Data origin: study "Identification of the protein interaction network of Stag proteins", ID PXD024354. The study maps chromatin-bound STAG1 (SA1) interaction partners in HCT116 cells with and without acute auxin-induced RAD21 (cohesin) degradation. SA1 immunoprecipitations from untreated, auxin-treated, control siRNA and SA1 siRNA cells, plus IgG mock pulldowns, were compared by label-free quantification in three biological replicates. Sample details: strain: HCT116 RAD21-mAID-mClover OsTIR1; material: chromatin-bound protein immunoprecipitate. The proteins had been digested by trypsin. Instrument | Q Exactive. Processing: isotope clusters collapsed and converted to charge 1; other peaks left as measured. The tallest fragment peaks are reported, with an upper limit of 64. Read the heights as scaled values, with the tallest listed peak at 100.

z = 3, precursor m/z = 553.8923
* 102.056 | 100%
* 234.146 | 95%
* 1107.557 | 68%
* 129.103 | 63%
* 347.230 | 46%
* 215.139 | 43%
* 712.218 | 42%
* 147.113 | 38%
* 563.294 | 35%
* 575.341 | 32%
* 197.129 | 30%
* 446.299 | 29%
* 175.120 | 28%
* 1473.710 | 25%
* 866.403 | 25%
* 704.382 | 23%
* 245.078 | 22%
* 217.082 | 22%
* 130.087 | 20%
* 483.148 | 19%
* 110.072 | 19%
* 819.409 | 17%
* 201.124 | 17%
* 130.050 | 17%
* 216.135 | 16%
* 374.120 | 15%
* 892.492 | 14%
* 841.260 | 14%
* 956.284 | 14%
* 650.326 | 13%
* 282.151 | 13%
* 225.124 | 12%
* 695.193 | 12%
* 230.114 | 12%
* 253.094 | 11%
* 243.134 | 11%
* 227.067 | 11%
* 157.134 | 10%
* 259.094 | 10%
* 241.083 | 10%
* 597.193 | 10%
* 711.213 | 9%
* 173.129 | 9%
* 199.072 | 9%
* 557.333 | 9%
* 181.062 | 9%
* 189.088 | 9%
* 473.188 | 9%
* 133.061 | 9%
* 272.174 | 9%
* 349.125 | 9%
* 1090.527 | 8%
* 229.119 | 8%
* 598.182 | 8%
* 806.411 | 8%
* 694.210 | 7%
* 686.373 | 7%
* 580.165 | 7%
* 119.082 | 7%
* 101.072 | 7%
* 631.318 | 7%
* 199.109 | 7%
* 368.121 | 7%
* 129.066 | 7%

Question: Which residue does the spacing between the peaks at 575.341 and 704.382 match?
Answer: Measured gap 129.041 versus residue mass 129.043: a match to glutamate (E).

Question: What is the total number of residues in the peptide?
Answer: Length: 14 residues.

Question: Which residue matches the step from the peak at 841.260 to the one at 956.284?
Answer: Gap: 115.024 | Match: aspartate (D) | Residue mass: 115.027

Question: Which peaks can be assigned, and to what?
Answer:
147.11,y_1+ +K
234.15,y_2+ +S
347.23,y_3+ +I
446.30,y_4+ +V
575.34,y_5+ +E
704.38,y_6+ +E
819.41,y_7+ +D
597.19,b_5+
712.22,b_6+ +D
841.26,b_7+ +E
956.28,b_8+ +D
129.10,y_1-H2O+
130.09,y_1-NH3+
216.14,y_2-H2O+
215.14,y_4-NH3++
557.33,y_5-H2O+
686.37,y_6-H2O+
349.13,b_3-H2O+
580.17,b_5-NH3+
694.21,b_6-H2O+
695.19,b_6-NH3+
173.13,internal IS-CO
201.12,internal IS
217.08,internal DE-CO
227.07,internal DE-H2O
229.12,internal EV
241.08,internal EE-H2O
245.08,internal DE
253.09,internal DH
259.09,internal EE
368.12,internal DHD
374.12,internal EDE
473.19,internal DEEV
483.15,internal DHDD
102.06,immonium E
110.07,immonium H

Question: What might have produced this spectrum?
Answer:
- NDHDDDEDEEVISK (0.99)

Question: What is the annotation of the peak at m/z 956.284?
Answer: The peak at m/z 956.284 is b_8+: the first 8 residues (NDHDDDED), charge 1+.

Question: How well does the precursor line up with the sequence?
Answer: Error +0.4 ppm vs. calculated m/z 553.8921.